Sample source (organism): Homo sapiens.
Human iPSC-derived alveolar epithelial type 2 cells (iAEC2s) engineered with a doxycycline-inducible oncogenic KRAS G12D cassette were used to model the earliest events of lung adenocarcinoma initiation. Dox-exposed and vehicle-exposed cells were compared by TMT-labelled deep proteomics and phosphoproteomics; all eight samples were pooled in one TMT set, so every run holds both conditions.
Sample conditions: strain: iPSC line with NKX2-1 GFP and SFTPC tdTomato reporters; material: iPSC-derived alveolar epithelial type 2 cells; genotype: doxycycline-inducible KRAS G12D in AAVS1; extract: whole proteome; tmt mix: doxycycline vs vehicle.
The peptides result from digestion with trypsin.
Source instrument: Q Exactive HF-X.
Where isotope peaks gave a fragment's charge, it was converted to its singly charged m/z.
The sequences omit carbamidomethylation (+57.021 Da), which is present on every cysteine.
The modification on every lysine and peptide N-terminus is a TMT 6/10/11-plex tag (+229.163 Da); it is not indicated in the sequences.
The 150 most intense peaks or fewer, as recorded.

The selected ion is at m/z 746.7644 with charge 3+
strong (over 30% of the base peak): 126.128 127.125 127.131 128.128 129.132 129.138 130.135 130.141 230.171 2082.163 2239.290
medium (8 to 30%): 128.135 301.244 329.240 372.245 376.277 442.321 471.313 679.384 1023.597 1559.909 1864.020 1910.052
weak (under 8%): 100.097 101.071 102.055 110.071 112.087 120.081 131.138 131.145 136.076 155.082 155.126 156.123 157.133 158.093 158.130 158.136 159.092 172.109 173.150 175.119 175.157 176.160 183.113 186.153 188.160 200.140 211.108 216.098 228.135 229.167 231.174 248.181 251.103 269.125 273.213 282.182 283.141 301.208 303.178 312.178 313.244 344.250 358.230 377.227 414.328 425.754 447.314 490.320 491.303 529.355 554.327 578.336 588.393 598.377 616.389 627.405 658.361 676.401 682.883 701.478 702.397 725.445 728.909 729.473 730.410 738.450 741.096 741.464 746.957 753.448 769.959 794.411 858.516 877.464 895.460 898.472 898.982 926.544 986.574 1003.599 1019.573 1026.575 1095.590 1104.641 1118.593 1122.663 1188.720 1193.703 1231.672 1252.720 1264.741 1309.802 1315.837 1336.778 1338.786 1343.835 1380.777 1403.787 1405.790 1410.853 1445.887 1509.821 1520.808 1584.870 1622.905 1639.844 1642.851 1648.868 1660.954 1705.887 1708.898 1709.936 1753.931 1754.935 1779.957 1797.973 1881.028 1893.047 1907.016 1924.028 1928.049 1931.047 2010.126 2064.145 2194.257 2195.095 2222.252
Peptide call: VISSIEQKTDTSDK (confidence 99%)
Error: -0.4 ppm
Bond coverage: 13 of 13
Residues whose order the peaks leave open: none
Assigned peaks: 230.171 [intact tag], 129.132 [reporter], 127.131 [reporter], 128.128 [reporter], 130.141 [reporter], 127.125 [reporter], 126.128 [reporter], 130.135 [reporter], 129.138 [reporter], 128.135 [reporter], 376.277 [y1], 329.240 [b1], 301.244 [a1], 679.384 [y4], 1559.909 [b10], 442.321 [b2], 1910.052 [y13], 231.174 [intact tag 13C], 895.460 [y6], 616.389 [b4], 858.516 [b6], 529.355 [b3], 1380.777 [y8], 1343.835 [b8], 578.336 [y3], 1509.821 [y9], 794.411 [y5], 1252.720 [y7], 729.473 [b5], 131.138 [reporter], 131.145 [reporter], 491.303 [y2], 741.096 [parent-NH3+++], 986.574 [b7], 1709.936 [y11], 1315.837 [a8], 414.328 [a2], 598.377 [b4-H2O], 1622.905 [y10], 101.071 [Imm-Q], 702.397 [internal QKTD], 898.982 [y12++], 102.055 [Imm-E], 588.393 [a4], 1660.954 [b11], 701.478 [a5], 1779.957 [y12-NH3]